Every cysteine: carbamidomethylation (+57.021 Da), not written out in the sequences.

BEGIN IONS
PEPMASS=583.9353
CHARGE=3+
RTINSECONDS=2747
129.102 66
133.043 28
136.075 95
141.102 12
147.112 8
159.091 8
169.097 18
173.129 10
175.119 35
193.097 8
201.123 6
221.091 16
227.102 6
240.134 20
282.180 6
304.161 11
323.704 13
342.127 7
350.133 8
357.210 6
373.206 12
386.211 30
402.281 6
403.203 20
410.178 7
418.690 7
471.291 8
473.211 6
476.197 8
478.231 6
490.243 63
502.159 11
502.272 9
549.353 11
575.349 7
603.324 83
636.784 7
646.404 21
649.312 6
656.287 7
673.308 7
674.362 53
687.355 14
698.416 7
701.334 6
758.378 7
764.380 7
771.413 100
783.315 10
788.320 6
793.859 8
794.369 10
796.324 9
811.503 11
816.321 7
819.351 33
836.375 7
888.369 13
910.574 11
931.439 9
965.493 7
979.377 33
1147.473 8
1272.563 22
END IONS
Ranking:
1. YGEKPEDCPALWER [0.99]
Chemical formula: C77H112N20O25S
Calculated mass: 1748.7828 Da
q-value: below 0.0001
Precursor neutral mass: 1748.784 Da
Residues the ladder does not order: P5-D7
Fragment ions:
771.41 → y6
136.08 → imm. Y
603.32 → y4
490.24 → y3
674.36 → y5
175.12 → y1
819.35 → b7
979.38 → b8
386.21 → y6^2
133.04 → imm. C(cam)
1272.56 → y10
169.10 → int(PA)
221.09 → b2
141.10 → int(PA-28)
502.16 → int(PEDC)
304.16 → y2
931.44 → y7
350.13 → b3
1147.47 → b10
793.86 → y13^2
159.09 → imm. W
193.10 → a2
342.13 → int(PED)
636.78 → y10^2
410.18 → b7^2
227.10 → int(PE)
473.21 → y3-17
282.18 → int(PAL)
478.23 → b4

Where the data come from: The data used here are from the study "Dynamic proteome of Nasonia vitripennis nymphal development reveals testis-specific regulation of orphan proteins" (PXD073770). Species of origin: Nasonia vitripennis. Digested with trypsin. The mass spectrometer was Q Exactive HF.